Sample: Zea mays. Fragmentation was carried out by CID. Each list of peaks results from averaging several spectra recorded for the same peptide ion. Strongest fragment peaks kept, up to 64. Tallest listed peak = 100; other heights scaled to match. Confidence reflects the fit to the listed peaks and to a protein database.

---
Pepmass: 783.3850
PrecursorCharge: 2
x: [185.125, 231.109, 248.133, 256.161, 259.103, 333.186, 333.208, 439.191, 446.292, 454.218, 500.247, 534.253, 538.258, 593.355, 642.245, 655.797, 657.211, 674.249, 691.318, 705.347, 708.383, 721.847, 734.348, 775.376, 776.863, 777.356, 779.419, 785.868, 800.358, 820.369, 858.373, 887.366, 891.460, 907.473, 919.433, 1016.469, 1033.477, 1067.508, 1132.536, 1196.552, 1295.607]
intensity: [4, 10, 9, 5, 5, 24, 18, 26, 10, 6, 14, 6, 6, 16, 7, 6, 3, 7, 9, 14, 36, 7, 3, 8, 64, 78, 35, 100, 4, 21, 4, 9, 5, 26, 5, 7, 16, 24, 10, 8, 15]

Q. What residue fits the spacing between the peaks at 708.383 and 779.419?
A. Taking the difference yields 71.036, in agreement with alanine (A), residue mass 71.037.

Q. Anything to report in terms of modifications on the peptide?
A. The answer is yes: carbamidomethylation on C6 and deamidation on N9.

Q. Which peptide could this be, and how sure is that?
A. AIANEC[Carbamidomethyl]QAN[Deamidated]FISVK (secure, 99%)

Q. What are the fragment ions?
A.
185.125 b2
256.161 b3
333.208 y3
446.292 y4
534.253 y9^2
593.355 y5
642.245 b6-NH3
655.797 y11^2
691.318 y12^2
708.383 y6
779.419 y7
858.373 b8
907.473 y8
1067.508 y9
1196.552 y10

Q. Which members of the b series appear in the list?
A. b2, b3 and b8.